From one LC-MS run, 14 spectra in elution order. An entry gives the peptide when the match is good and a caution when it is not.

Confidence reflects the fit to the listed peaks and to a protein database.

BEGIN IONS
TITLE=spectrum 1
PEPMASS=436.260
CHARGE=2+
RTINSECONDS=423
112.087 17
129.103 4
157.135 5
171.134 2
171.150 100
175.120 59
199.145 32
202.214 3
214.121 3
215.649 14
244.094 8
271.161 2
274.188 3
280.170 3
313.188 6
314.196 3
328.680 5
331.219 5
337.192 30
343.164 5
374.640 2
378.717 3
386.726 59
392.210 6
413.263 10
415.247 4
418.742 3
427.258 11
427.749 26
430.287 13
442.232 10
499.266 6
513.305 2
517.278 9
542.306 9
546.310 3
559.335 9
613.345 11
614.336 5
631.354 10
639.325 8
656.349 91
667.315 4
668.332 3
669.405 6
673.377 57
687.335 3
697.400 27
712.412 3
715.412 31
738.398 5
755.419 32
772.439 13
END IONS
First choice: VVNEVRR (confidence 99%)
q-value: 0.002; Neutral mass: 870.505 Da
Matched peaks:
112.087 R-NH3 immonium
171.150 a2
175.120 y1
199.145 b2
214.121 internal VN
244.094 internal NE
280.170 y4^2
313.188 b3
314.196 y2-NH3
328.680 y5-NH3^2
331.219 y2
337.192 y5^2
343.164 internal VNE
386.726 y6^2
413.263 y3-NH3
427.258 p-H2O^2
427.749 p-NH3^2
430.287 y3
442.232 b4
499.266 internal NEVR
542.306 y4-NH3
559.335 y4
656.349 y5-NH3
669.405 a6
673.377 y5
697.400 b6
755.419 y6-NH3
772.439 y6

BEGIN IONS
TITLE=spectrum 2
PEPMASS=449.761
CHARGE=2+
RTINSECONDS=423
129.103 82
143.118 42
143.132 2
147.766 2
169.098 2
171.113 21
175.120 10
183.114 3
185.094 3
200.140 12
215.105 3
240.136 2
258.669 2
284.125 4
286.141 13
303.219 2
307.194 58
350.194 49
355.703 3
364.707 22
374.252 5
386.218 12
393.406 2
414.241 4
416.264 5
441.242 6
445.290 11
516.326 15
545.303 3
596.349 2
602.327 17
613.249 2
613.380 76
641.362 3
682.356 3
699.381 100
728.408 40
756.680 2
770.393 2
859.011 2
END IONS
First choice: AVDPAAAKR (confidence 99%)
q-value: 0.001; Neutral mass: 897.507 Da
Matched peaks:
143.118 a2
169.098 internal PA
171.113 b2
175.120 y1
200.140 internal AK
215.105 internal VD
240.136 internal PAA
258.669 y5^2
284.125 internal DPA
286.141 b3
307.194 y6^2
355.703 y7-H2O^2
364.707 y7^2
374.252 y3
414.241 y8^2
441.242 p-NH3^2
445.290 y4
516.326 y5
596.349 y6-NH3
613.380 y6
728.408 y7

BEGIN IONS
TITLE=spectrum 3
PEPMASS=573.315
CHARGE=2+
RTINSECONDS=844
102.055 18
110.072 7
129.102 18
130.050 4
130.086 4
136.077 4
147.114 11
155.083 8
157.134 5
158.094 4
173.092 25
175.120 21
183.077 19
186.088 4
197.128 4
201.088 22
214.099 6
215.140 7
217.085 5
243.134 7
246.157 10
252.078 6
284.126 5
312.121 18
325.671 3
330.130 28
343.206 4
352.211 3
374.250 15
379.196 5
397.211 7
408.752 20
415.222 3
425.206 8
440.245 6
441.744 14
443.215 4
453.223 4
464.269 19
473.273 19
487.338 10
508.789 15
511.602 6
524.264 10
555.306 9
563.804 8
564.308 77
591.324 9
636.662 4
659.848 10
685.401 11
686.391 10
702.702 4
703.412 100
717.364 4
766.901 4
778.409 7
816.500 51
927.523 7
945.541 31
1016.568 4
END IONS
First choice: no reliable match
Neutral mass: 1144.615 Da

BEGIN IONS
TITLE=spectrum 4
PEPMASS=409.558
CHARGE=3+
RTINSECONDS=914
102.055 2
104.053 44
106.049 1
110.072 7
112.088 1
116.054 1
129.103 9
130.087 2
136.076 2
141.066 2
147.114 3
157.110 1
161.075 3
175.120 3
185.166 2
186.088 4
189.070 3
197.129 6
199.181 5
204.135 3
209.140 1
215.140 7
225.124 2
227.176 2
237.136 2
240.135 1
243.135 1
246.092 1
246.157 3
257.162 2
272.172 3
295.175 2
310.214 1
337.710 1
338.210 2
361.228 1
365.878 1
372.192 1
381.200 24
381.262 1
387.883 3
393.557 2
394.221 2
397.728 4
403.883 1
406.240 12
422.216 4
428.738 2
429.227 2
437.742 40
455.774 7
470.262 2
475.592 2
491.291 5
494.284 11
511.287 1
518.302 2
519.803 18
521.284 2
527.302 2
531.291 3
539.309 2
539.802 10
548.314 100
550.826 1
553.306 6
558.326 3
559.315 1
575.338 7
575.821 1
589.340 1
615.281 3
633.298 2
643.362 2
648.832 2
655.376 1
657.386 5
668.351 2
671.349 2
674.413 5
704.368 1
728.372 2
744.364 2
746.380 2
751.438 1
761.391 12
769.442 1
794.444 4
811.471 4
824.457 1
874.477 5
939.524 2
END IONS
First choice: MGGAVHVFRPR (confidence 99%)
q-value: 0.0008; Neutral mass: 1225.652 Da
Matched peaks:
104.053 M immonium
110.072 H immonium
112.088 R-NH3 immonium
157.110 y1-H2O
161.075 a2
175.120 y1
186.088 internal GGA
189.070 b2
209.140 internal VH-CO
237.136 internal VH
246.092 b3
272.172 y2
337.710 y5^2
365.878 y10^3
397.728 y6-NH3^2
403.883 p-NH3^3
406.240 y6^2
455.774 y7^2
491.291 y8^2
511.287 y9-NH3^2
519.803 y9^2
539.802 y10-NH3^2
548.314 y10^2
575.338 y4
657.386 y5-NH3
674.413 y5
794.444 y6-NH3
811.471 y6

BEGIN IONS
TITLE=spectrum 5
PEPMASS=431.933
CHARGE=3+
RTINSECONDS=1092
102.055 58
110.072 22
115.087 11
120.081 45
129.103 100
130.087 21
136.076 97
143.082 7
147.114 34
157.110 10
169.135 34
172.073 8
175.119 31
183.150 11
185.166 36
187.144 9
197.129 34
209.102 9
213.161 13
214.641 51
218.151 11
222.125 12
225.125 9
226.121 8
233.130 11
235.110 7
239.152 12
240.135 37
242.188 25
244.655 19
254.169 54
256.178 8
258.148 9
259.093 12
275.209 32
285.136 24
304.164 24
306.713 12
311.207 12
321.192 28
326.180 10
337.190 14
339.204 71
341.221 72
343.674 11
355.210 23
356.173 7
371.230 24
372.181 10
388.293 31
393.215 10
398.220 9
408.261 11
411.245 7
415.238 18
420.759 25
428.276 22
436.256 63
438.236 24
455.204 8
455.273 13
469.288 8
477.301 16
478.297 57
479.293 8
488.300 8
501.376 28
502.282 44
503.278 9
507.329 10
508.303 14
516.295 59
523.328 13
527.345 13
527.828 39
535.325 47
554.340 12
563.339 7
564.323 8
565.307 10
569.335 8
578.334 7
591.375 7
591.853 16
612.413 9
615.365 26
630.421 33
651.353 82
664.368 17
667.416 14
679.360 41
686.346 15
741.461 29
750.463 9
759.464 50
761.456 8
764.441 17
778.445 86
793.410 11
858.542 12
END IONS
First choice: [Glu->pyro-Glu]-EKVPVEEILKK (confidence 65%)
Neutral mass: 1292.777 Da
Matched peaks:
102.055 E immonium
129.103 y1-H2O
130.087 y1-NH3
147.114 y1
222.125 b2-H2O
240.135 b2
275.209 y2
306.713 y5-H2O^2
311.207 a3
321.192 b3-H2O
339.204 b3
371.230 y6-H2O^2
388.293 y3
408.261 a4
420.759 y7-H2O^2
436.256 b4
469.288 y8-H2O^2
478.297 y8^2
501.376 y4
507.329 a5
527.828 y9^2
535.325 b5
612.413 y5-H2O
630.421 y5
664.368 b6
741.461 y6-H2O
759.464 y6
793.410 b7
858.542 y7

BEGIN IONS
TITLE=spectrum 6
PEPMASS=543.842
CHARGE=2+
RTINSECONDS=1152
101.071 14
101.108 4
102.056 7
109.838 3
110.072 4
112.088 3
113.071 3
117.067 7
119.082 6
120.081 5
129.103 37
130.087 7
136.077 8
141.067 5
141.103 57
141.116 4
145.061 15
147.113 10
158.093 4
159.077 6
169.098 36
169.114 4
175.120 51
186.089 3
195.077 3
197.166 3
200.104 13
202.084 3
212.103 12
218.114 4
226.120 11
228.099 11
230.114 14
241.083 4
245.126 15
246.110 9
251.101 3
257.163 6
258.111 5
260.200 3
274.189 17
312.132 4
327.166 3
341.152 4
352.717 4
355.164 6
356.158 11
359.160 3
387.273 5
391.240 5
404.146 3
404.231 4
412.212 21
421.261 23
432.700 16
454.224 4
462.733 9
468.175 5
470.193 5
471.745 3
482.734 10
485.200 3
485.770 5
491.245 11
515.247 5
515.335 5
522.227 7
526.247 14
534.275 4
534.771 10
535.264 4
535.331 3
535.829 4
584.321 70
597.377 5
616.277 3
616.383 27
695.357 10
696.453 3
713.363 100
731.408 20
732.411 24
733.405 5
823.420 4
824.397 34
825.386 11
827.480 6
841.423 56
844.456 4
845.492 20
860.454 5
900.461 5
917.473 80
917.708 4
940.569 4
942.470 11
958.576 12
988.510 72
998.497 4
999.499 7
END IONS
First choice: KLINQVMLK (confidence 85%)
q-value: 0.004; Neutral mass: 1085.669 Da
Matched peaks:
101.071 Q immonium
101.108 a1
129.103 y1-H2O
130.087 y1-NH3
147.113 y1
260.200 y2
391.240 y3
535.331 p-NH3^2
535.829 p-NH3^2 M+1
597.377 b5
696.453 b6
732.411 y6
827.480 b7
845.492 y7
940.569 b8
958.576 y8

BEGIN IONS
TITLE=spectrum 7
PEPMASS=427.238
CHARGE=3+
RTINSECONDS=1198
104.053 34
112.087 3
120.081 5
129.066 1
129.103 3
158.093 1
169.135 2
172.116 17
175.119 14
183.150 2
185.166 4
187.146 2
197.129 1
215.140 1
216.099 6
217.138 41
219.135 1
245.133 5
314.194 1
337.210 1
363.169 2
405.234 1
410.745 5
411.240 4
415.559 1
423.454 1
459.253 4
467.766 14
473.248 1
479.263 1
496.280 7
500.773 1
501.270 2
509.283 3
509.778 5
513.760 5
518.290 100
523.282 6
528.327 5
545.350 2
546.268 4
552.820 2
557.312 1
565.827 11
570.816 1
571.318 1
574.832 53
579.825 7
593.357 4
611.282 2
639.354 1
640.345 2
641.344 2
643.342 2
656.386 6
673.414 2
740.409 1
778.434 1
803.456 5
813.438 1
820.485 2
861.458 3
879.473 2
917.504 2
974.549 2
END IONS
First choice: MLTNFQTIRR (confidence 99%)
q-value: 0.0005; Neutral mass: 1278.692 Da
Matched peaks:
104.053 M immonium
112.087 R-NH3 immonium
120.081 F immonium
158.093 y1-NH3
175.119 y1
187.146 internal LT-CO
197.129 internal LT-H2O
215.140 internal LT
216.099 internal TN
217.138 a2
245.133 b2
314.194 y2-NH3
337.210 y5^2
363.169 internal TNF
410.745 y6^2
459.253 y7-NH3^2
467.766 y7^2
509.283 y8-H2O^2
509.778 y8-NH3^2
518.290 y8^2
528.327 y4-NH3
545.350 y4
565.827 y9-H2O^2
574.832 y9^2
656.386 y5-NH3
673.414 y5
803.456 y6-NH3
820.485 y6
917.504 y7-NH3

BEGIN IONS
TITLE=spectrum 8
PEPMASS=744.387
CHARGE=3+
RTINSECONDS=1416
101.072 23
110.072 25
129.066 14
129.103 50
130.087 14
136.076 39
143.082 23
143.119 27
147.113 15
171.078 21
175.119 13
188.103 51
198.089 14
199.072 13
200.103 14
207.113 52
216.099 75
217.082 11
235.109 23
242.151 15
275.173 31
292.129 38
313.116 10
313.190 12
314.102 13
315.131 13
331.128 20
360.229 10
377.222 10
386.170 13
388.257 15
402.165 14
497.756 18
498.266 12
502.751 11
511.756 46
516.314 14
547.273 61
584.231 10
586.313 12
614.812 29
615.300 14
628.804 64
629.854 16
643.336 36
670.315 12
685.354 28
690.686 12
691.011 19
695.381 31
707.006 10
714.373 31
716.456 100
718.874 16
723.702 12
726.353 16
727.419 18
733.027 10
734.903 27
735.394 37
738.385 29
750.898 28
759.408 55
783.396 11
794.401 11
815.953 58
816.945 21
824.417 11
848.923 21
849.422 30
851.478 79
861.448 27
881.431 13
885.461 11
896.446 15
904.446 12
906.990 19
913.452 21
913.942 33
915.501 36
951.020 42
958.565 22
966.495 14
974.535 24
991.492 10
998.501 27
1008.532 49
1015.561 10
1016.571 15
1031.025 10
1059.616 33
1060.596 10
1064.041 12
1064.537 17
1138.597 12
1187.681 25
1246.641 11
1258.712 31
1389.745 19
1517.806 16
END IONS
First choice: AVEQN[Deamidated]RVSHAYLFAGPEGVGK with an M+1 precursor (confidence 60%); alternatively AVEQ[Deamidated]NRVSHAYLFAGPEGVGK with an M+1 precursor (confidence 10%)
Neutral mass: 2230.139 Da (M+1 peak)
Matched peaks for the leading candidate:
101.072 Q immonium
110.072 H immonium
129.103 y1-H2O
130.087 y1-NH3
136.076 Y immonium
143.119 a2
147.113 y1
360.229 y4
502.751 b9-H2O^2
511.756 b9^2
547.273 b10^2
586.313 y6
628.804 b11^2
643.336 y7
685.354 b12^2
714.373 y8
738.385 p-NH3^3
794.401 b14^2
861.448 y9
974.535 y10

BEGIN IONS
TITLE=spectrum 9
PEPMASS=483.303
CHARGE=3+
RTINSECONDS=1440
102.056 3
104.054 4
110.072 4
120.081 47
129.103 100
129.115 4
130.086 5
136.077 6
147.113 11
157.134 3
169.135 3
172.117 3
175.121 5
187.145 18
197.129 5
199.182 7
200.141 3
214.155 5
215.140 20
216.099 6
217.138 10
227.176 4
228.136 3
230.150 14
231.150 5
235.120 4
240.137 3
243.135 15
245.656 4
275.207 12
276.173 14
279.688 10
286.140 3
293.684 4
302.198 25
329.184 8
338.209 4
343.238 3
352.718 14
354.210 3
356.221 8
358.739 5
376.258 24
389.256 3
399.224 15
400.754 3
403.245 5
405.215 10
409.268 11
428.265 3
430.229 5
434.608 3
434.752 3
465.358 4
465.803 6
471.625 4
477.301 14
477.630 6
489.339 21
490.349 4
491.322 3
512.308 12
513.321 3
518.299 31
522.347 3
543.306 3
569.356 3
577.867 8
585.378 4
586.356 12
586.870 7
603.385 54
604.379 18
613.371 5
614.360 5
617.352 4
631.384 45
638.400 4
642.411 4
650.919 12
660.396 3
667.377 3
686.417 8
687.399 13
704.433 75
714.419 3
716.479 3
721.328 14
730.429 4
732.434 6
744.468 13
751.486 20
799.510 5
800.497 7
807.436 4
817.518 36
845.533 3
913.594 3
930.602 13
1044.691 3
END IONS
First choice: FKELILTNLSK[Methyl]K (confidence 70%)
Neutral mass: 1446.887 Da
Matched peaks:
102.056 E immonium
120.081 F immonium
129.103 y1-H2O
130.086 y1-NH3
147.113 y1
187.145 internal LT-CO
197.129 internal LT-H2O
199.182 internal LI-CO
200.141 internal NL-CO
215.140 internal LT
216.099 internal TN
227.176 internal LI
228.136 internal NL
230.150 internal SK[Methyl]
243.135 internal EL
276.173 b2
293.684 y5-NH3^2
302.198 y5^2
329.184 internal LTN
338.209 internal ELI-H2O
343.238 internal LSK[Methyl]
352.718 y6^2
356.221 internal ELI
376.258 y3
400.754 y7-NH3^2
405.215 b3
409.268 y7^2
465.803 y8^2
477.301 p-H2O^3
477.630 p-NH3^3
489.339 y4
518.299 b4
522.347 y9^2
577.867 y10-H2O^2
585.378 y5-H2O
586.356 y5-NH3
586.870 y10^2
603.385 y5
613.371 b5-H2O
614.360 b5-NH3
631.384 b5
642.411 y11-NH3^2
650.919 y11^2
686.417 y6-H2O
687.399 y6-NH3
704.433 y6
716.479 a6
744.468 b6
799.510 y7-H2O
800.497 y7-NH3
817.518 y7
930.602 y8

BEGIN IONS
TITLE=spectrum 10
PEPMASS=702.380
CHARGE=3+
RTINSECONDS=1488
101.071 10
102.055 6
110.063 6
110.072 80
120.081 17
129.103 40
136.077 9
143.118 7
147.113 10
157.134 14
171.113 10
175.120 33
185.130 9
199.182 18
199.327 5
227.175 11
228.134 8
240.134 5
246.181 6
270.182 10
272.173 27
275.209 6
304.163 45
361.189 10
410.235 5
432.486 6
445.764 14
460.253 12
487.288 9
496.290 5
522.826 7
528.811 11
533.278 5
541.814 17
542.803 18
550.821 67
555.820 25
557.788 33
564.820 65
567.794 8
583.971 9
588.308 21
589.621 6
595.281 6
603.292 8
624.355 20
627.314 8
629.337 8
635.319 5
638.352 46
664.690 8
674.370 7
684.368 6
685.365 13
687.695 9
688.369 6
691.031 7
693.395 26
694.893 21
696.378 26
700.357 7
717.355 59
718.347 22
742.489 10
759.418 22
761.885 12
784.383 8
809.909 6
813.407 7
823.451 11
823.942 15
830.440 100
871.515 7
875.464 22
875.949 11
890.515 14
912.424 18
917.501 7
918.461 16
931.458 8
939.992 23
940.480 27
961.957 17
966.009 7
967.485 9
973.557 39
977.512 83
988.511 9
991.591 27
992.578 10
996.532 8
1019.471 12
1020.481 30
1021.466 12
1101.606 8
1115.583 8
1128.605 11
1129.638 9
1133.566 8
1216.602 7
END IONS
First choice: unknown
Neutral mass: 2104.118 Da

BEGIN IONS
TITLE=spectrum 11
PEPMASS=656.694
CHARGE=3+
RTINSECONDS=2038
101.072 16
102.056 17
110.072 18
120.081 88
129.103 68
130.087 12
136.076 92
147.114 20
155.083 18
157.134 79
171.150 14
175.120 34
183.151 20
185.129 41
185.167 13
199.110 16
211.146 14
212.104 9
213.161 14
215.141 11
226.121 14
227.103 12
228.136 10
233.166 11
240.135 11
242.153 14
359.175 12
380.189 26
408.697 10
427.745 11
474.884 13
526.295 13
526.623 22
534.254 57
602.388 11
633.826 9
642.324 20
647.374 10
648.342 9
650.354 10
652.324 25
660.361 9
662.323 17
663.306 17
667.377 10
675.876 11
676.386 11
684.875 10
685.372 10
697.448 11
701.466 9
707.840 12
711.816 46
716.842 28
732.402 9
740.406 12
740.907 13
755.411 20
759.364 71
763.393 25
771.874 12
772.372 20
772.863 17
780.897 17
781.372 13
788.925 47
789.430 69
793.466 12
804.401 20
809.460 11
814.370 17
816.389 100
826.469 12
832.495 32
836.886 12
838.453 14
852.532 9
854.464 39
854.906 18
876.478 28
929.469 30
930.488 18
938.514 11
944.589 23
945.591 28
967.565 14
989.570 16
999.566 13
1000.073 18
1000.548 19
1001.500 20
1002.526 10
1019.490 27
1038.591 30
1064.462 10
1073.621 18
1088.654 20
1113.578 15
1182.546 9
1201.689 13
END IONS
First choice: GKDNINLVLAIGPQPMMR with an M+1 precursor (confidence 99%)
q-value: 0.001; Neutral mass: 1967.060 Da (M+1 peak)
Matched peaks:
101.072 Q immonium
175.120 y1
242.153 internal AIG
380.189 y6^2
408.697 y7^2
427.745 b8^2
534.254 y4
642.324 b6
650.354 p-H2O^3
662.323 y5
755.411 b7
759.364 y6
816.389 y7
854.464 b8
929.469 y8
967.565 b9
1038.591 b10
1113.578 y10

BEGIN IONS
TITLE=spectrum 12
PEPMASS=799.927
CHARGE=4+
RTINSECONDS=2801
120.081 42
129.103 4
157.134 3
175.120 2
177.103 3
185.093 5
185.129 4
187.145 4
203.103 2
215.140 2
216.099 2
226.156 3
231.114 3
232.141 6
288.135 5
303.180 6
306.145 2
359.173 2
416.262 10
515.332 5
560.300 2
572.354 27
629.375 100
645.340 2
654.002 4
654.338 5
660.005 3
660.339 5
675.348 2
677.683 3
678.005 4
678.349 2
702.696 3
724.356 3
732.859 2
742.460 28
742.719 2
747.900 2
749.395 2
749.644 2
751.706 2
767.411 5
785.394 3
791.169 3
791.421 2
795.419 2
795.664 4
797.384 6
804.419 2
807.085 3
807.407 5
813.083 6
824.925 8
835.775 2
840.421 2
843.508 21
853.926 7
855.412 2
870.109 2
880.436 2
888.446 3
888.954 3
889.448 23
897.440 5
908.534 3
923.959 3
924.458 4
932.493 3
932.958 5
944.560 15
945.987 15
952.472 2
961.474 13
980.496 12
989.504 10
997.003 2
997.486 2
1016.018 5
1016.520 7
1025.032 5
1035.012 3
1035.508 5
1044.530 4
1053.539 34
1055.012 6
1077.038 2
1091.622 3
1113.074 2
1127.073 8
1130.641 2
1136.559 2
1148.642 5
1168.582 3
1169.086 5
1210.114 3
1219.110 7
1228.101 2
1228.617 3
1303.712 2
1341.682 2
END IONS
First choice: no confident match
Neutral mass: 3195.679 Da

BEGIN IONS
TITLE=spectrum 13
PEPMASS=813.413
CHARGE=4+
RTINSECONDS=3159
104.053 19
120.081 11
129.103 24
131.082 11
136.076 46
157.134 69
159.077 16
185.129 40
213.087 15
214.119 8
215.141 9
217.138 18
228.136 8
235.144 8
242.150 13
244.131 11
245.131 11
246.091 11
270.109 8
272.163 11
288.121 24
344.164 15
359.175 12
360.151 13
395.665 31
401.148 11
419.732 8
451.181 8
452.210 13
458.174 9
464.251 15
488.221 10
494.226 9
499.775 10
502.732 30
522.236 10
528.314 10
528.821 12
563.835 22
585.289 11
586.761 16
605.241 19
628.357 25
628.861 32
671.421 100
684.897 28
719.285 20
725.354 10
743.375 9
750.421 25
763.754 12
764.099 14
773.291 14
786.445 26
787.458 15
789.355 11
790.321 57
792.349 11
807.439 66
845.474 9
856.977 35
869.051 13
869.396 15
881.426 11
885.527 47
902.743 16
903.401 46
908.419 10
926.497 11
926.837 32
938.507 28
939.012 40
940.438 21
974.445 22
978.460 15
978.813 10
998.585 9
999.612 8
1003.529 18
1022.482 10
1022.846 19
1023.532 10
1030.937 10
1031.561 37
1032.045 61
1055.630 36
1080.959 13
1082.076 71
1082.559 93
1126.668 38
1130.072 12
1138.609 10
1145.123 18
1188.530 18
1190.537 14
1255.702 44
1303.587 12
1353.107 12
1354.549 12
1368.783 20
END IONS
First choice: ALPDGMGFNALTGEYVNMIEAGIVDPAKVTR with an M+1 precursor (confidence 30%)
Neutral mass: 3249.623 Da (M+1 peak)
Matched peaks:
104.053 M immonium
120.081 F immonium
131.082 internal TG-CO
136.076 Y immonium
157.134 a2
159.077 internal TG
185.129 b2
213.087 internal PD
214.119 internal VN
215.141 internal LT
217.138 internal MI-CO
242.150 internal AGI
245.131 internal MI
246.091 internal NM
270.109 internal PDG
272.163 internal LTG
288.121 internal TGE
359.175 internal NMI
401.148 internal PDGM
451.181 internal TGEY
458.174 internal PDGMG
488.221 internal NMIE
528.314 y10^2
563.835 y11^2
605.241 internal PDGMGF
628.357 y12^2
628.861 y12^2 M+1
671.421 y6
684.897 y13^2
750.421 y14^2
786.445 y7
789.355 b8
807.439 y15^2
856.977 y16^2
885.527 y8
903.401 b9
938.507 y17^2
939.012 y17^2 M+1
974.445 b10
998.585 y9
1055.630 y10
1082.076 y20^2
1126.668 y11
1130.072 y21-NH3^2
1138.609 y21^2
1255.702 y12
1368.783 y13

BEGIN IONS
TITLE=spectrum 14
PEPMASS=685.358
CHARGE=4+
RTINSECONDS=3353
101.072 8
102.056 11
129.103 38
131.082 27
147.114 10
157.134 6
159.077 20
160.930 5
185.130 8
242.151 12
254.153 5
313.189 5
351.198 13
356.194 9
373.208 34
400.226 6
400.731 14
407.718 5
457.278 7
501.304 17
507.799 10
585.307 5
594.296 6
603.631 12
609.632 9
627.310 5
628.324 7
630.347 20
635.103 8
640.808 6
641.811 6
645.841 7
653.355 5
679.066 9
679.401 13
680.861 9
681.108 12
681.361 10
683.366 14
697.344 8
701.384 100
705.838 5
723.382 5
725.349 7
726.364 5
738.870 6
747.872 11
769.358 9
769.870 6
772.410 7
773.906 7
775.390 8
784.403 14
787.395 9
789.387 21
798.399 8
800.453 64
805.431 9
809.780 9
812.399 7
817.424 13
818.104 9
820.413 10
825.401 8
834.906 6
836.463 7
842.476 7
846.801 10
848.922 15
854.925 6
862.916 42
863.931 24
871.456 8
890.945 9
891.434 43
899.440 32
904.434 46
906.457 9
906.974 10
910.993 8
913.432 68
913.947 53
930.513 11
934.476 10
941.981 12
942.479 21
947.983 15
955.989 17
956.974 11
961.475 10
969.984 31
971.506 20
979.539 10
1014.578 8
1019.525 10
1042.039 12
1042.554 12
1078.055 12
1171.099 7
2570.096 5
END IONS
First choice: SALQNAASIAAMILTTETLVAEKPEK and a calcium ion in place of two protons (+37.947 Da), position not fixed by the fragments (confidence 90%)
Neutral mass: 2737.403 Da
Matched peaks:
101.072 Q immonium
102.056 E immonium
129.103 y1-H2O
131.082 a2
147.114 y1
159.077 b2
242.151 y4-H2O^2
254.153 b3-H2O
313.189 internal ALQ
351.198 y6^2
356.194 internal LQN
373.208 y3
400.226 b4
400.731 y7^2
457.278 y8^2
501.304 y4
507.799 y9^2
585.307 b6
628.324 y17^3
630.347 y5
641.811 y11^2
645.841 y24^4
680.861 p-H2O^4
681.108 p-NH3^4
681.361 p-NH3^4 M+1
683.366 y6-H2O
701.384 y6
725.349 b8-H2O
800.453 y7
805.431 y14^2
906.457 y16^2
941.981 y17^2
942.479 y17^2 M+1
1014.578 y9
1042.039 y19^2

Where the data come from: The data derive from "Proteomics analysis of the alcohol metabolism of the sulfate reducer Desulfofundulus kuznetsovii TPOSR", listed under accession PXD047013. Sampled organism(s): Desulfofundulus sp. TPOSR. Experimental condition: strain: TPOSR (DSM 110707); genome: GCF_011393055.1; material: cells; treatment: lactate (20 mM) as electron donor; time: mid-exponential phase. Protein cleavage by trypsin. The instrument in this experiment was Orbitrap Exploris 480; ions were fragmented by HCD.